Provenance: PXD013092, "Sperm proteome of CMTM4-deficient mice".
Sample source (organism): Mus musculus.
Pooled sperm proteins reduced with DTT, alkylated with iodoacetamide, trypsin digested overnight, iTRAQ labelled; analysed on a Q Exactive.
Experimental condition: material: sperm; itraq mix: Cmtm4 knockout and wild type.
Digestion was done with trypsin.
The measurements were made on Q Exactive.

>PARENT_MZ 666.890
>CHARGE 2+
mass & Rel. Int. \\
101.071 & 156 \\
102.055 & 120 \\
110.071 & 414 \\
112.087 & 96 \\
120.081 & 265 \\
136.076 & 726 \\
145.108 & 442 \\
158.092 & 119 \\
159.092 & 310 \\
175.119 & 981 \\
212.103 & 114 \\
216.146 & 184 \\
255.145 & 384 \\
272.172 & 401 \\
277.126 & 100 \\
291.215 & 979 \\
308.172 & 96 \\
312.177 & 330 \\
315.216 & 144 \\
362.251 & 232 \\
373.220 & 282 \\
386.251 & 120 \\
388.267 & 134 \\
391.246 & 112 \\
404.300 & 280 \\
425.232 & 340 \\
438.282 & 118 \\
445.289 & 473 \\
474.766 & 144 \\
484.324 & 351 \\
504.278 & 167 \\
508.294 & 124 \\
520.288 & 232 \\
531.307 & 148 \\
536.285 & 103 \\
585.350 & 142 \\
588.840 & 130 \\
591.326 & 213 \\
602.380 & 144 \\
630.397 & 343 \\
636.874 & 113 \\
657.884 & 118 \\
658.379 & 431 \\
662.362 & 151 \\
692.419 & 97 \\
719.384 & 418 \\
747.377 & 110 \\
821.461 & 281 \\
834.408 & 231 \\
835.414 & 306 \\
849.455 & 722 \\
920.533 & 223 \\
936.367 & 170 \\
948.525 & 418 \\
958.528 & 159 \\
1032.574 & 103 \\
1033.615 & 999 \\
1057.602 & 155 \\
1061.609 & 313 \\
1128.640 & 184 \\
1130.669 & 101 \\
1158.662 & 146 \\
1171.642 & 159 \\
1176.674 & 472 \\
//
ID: [+144.1021]-AVAQALEVIPR + a sodium ion in place of a proton (+21.982 Da) (site open) (90%)
From protein: T-complex protein 1 subunit gamma (Cct3, P80318) | Residues: 439-449 | Precursor neutral mass: 1331.765 Da
Fragment annotation: 101.071 [imm(Q)]; 112.087 [imm(R-NH3)]; 145.108 [cleaved tag]; 158.092 [y1-NH3]; 175.119 [y1]; 216.146 [b1]; 255.145 [y2-NH3]; 272.172 [y2]; 315.216 [b2]; 386.251 [b3]; 484.324 [y4]; 585.350 [b5]; 657.884 [parent-H2O^2+]; 658.379 [parent-NH3^2+]; 821.461 [a7]; 849.455 [b7]; 920.533 [a8]; 948.525 [b8]; 1033.615 [a9]; 1061.609 [b9]; 1130.669 [a10]; 1158.662 [b10]